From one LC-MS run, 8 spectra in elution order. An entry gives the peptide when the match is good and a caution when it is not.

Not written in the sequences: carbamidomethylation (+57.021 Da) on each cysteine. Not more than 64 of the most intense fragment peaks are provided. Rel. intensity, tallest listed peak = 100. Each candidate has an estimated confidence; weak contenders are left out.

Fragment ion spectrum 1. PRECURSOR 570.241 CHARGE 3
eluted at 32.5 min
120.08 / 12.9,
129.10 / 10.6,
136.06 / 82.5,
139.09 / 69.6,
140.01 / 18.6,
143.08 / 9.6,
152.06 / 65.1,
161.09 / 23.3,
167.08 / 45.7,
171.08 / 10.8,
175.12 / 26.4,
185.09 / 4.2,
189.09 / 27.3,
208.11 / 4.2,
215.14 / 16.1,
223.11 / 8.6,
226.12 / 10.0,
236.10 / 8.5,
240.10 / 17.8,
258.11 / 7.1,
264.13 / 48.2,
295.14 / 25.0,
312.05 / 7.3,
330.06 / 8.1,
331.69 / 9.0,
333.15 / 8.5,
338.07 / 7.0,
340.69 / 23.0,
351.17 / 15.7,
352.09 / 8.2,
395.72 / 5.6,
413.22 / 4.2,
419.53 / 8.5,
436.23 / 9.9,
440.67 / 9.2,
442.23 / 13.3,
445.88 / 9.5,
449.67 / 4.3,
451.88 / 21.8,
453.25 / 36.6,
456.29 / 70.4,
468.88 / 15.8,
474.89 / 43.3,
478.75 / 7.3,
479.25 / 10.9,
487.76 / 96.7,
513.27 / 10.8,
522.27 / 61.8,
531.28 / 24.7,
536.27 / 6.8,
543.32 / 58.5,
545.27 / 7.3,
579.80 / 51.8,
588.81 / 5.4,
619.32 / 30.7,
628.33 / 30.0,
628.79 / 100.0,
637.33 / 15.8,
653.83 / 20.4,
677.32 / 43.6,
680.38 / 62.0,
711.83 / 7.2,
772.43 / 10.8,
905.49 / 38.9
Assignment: TSS[Phospho]PPSS[Phospho]PQHSPALR
Posterior probability: 0.95
Intensity explained: 53%; Taxon: Homo sapiens
Fragment assignments:
ion	m/z
a2	161.09
internal PS-H2O	167.08
b2-H2O	171.08
y1	175.12
internal PS	185.09
b2	189.09
internal PQ	226.12
b3-H3PO4	258.11
y6-H2O++	331.69
b3-H2O	338.07
y6++	340.69
internal SS[Phospho]P	352.09
y7-H2O++	395.72
y12+++	451.88
y8++	453.25
y4	456.29
y9-H3PO4++	487.76
y10-H3PO4++	531.28
y5	543.32
y11-H3PO4++	579.80
y12-H3PO4++	628.33
y11++	628.79
y12++	677.32
y6	680.38
y13-H3PO4++	711.83
y8	905.49

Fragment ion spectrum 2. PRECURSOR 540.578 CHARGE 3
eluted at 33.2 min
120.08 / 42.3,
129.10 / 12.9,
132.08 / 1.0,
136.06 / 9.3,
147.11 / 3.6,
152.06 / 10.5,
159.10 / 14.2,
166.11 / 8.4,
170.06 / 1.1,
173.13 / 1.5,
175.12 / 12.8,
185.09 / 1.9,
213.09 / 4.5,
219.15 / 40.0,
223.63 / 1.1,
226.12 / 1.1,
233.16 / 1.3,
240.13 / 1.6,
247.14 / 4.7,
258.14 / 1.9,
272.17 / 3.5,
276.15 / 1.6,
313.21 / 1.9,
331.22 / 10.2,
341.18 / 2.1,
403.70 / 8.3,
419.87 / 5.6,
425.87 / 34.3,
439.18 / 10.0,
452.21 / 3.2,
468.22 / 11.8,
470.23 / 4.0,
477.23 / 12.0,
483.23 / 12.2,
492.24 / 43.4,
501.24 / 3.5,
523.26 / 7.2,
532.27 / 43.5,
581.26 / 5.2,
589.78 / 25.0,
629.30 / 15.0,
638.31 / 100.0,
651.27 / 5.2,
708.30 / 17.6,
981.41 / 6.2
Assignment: FVPDKEFS[Phospho]GSDRR
Posterior probability: 0.55
Alternative assignments: FVPDKEFSGS[Phospho]DRR (prob. 0.45)
These differ only in where the modification sits.
Taxon: Homo sapiens
Fragment assignments, taking the likeliest candidate:
ion	m/z
F immonium	120.08
y2++	166.11
y1	175.12
internal PD-CO	185.09
internal PD	213.09
a2	219.15
y3++	223.63
internal KE-H2O	240.13
b2	247.14
internal KE	258.14
y2-H2O	313.21
y2	331.22
internal PDK	341.18
y7-H3PO4++	403.70
y8-H3PO4++	468.22
internal PDKE	470.23
y9-H3PO4++	532.27
y10-H3PO4++	589.78
y11-H3PO4++	638.31

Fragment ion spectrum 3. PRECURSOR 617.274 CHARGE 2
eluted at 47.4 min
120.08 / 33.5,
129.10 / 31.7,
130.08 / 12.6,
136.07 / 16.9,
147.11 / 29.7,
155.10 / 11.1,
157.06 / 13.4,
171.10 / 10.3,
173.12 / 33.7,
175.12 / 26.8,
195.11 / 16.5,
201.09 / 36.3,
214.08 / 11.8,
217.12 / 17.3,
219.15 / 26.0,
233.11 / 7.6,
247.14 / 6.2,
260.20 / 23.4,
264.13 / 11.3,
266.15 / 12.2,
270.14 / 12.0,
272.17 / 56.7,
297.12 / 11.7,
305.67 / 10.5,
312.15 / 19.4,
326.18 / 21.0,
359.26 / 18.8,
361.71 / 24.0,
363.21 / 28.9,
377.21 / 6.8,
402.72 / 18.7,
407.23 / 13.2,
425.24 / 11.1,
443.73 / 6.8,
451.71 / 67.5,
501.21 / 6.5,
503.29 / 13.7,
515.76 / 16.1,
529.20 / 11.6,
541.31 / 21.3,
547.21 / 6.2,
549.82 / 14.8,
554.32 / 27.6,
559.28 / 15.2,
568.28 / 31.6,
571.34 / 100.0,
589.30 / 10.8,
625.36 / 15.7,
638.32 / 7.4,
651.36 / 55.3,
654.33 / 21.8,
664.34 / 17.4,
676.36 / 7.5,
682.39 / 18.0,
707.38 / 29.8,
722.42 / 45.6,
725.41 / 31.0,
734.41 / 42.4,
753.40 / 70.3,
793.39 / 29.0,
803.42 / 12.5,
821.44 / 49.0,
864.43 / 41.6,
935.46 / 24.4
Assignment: SS[Phospho]GTSYPDVLK
Posterior probability: 0.65
Alternative assignments: S[Phospho]SGTSYPDVLK (prob. 0.30)
These differ only in where the modification sits.
Taxon: Bos taurus
Fragment assignments, taking the likeliest candidate:
ion	m/z
y1-H2O	129.10
y1-NH3	130.08
Y immonium	136.07
y1	147.11
b2-H3PO4	157.06
b3-H3PO4	214.08
y2	260.20
internal PDV	312.15
y3	359.26
internal PDVL	425.24
y5-NH3	554.32
parent-H3PO4++	568.28
y5	571.34
y6	734.41
y7-H2O	803.42
y7	821.44

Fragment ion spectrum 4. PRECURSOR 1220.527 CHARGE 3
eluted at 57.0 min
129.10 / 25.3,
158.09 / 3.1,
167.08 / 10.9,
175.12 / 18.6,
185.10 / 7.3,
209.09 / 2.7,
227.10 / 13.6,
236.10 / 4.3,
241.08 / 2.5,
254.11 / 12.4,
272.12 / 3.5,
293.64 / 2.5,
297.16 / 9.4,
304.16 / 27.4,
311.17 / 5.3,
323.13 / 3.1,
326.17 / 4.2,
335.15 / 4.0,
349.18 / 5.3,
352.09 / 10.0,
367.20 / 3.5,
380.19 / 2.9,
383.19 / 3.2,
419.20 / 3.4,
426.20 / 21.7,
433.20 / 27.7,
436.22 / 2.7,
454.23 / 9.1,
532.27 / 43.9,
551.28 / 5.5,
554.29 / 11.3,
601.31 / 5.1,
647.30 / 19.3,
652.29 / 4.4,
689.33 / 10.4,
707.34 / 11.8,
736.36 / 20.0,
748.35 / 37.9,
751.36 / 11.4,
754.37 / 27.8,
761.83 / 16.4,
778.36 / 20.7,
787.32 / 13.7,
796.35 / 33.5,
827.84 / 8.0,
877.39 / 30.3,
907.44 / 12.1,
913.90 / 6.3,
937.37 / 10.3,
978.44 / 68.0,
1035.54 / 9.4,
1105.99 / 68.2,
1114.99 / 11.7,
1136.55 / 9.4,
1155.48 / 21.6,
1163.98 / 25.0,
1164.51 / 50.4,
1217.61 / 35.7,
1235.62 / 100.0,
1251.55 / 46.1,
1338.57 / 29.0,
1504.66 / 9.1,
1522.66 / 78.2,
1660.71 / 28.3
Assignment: EAKPGAAEPEVGVPSSLS[Phospho]PSS[Phospho]PSSSWTETDVEER
Posterior probability: 0.65
Alternative assignments: EAKPGAAEPEVGVPSS[Phospho]LSPSS[Phospho]PSSSWTETDVEER (prob. 0.20); EAKPGAAEPEVGVPS[Phospho]SLSPSS[Phospho]PSSSWTETDVEER (prob. 0.10)
These differ only in where the modification sits.
Taxon: Homo sapiens
Fragment assignments, taking the likeliest candidate:
ion	m/z
y1-NH3	158.09
y1	175.12
internal EP-H2O	209.09
internal EP	227.10
internal AAE-H2O	254.11
internal AAE	272.12
internal PGAA	297.16
y2	304.16
b3-H2O	311.17
internal PEV	326.17
internal S[Phospho]PS	352.09
internal PEVG	383.19
internal PGAAE	426.20
y3	433.20
y4	532.27
b6	554.29
y5	647.30
b8-H2O	736.36
y6	748.35
b8	754.37
y13++	761.83
y14-H3PO4++	796.35
y7	877.39
y16++	937.37
y8	978.44
b12	1136.55
y21-H3PO4++	1163.98
y9	1164.51
b13-H2O	1217.61
b13	1235.62
y10	1251.55
y11	1338.57
y13-H2O	1504.66
y13	1522.66

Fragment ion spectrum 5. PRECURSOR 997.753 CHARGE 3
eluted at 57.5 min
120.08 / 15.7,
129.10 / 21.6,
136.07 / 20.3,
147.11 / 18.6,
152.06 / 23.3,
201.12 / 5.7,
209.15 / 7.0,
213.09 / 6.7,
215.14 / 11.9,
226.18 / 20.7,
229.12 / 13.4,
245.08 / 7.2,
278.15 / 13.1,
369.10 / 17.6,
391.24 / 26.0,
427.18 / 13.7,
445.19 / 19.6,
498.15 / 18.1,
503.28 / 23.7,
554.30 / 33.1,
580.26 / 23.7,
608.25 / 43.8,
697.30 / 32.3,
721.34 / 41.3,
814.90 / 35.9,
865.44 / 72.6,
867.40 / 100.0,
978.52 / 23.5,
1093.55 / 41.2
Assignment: MADHLEGLSS[Phospho]DDEETSTDITNFNLEK
Posterior probability: 0.30
Alternative assignments: MADHLEGLSSDDEET[Phospho]STDITNFNLEK (prob. 0.25); MADHLEGLS[Phospho]SDDEETSTDITNFNLEK (prob. 0.15); MADHLEGLSSDDEETS[Phospho]TDITNFNLEK (prob. 0.15)
These differ only in where the modification sits.
Taxon: Homo sapiens
Fragment assignments, taking the likeliest candidate:
ion	m/z
F immonium	120.08
y1-H2O	129.10
y1	147.11
internal LS	201.12
internal IT	215.14
internal DI	229.12
internal DE	245.08
y4	503.28
b6	697.30
y7	865.44
b8	867.40
y8	978.52
y9	1093.55

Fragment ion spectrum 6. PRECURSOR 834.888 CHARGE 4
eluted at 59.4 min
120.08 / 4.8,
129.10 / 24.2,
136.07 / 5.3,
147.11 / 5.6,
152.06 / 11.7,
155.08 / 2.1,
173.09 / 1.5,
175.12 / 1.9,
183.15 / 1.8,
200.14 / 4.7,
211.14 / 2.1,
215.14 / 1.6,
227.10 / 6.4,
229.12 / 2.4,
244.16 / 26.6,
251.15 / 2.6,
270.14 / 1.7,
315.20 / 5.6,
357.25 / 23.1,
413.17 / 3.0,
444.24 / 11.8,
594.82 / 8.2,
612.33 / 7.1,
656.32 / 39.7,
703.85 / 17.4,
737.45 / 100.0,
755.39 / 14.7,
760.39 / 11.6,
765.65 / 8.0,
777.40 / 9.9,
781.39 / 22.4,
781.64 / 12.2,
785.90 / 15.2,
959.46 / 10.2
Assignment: PEEM[Oxidation]DKPLISLHLVDS[Phospho]DSS[Phospho]LAKVPDEAPK
Posterior probability: 0.45
Alternative assignments: PEEM[Oxidation]DKPLISLHLVDS[Phospho]DS[Phospho]SLAKVPDEAPK (prob. 0.35)
These differ only in where the modification sits.
Taxon: Homo sapiens
Fragment assignments, taking the likeliest candidate:
ion	m/z
y1-H2O	129.10
y1	147.11
b2	227.10
y2	244.16
y3	315.20
internal PDEA	413.17
y4	444.24
y12-H3PO4++	612.33
y6	656.32
b12++	703.85
y7	755.39
b13++	760.39
b17-H3PO4++	959.46

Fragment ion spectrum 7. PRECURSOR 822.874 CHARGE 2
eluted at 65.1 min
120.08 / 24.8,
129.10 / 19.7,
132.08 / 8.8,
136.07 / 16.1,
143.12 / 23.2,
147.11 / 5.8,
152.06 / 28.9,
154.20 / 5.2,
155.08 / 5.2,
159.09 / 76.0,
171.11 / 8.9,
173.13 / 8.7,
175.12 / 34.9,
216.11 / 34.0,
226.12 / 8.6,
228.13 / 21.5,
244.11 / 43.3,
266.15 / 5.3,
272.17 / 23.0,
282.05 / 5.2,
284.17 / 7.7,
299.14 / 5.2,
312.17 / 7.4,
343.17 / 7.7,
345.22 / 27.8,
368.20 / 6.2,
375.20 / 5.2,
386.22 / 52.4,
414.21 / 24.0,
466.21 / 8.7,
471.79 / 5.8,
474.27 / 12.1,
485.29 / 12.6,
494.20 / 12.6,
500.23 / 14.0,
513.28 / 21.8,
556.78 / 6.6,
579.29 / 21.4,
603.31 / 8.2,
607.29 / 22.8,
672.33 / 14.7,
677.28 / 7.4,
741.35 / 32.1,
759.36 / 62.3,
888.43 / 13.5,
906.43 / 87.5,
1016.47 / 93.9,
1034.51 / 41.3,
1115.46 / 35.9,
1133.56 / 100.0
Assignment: GLGWVQFSS[Phospho]EEGLR
Posterior probability: 0.90
Alternative assignments: GLGWVQFS[Phospho]SEEGLR (prob. 0.10)
These differ only in where the modification sits.
Intensity explained: 59%; Taxon: Homo sapiens
Fragment assignments, taking the likeliest candidate:
ion	m/z
F immonium	120.08
a2	143.12
W immonium	159.09
b2	171.11
y1	175.12
internal GW-CO	216.11
b3	228.13
internal GW	244.11
internal GWV	343.17
y3	345.22
internal VQF	375.20
a4	386.22
b4	414.21
y4	474.27
a5	485.29
b5	513.28
y5	603.31
y6-H3PO4	672.33
y7-H3PO4	759.36
y8-H3PO4	906.43
y10-H3PO4	1133.56

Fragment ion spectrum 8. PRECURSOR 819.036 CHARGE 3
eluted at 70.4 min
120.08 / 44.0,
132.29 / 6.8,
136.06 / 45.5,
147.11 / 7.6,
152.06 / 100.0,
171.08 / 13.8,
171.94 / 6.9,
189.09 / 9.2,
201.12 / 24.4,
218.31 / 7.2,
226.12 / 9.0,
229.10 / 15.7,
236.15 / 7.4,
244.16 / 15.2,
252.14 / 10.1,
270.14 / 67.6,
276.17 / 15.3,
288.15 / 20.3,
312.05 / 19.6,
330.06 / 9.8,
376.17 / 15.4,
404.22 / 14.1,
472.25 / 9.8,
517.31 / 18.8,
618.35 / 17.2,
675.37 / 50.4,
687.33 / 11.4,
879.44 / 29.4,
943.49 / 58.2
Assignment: STVLT[Phospho]PMFVETQAS[Phospho]QGTLQTR
Posterior probability: 0.70
Alternative assignments: STVLTPMFVET[Phospho]QAS[Phospho]QGTLQTR (prob. 0.15)
These differ only in where the modification sits.
Taxon: Homo sapiens
Fragment assignments, taking the likeliest candidate:
ion	m/z
F immonium	120.08
b2-H2O	171.08
b2	189.09
internal PM	229.10
b3-H2O	270.14
y2	276.17
b3	288.15
internal PMF	376.17
y3	404.22
y9-H3PO4++	472.25
y4	517.31
y5	618.35
y6	675.37
y9-H3PO4	943.49

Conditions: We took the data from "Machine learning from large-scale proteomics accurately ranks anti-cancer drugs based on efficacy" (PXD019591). Taxonomy: Homo sapiens. Sample details: material: cancer cell line. The digestion used trypsin. Instrument = Q Exactive Plus.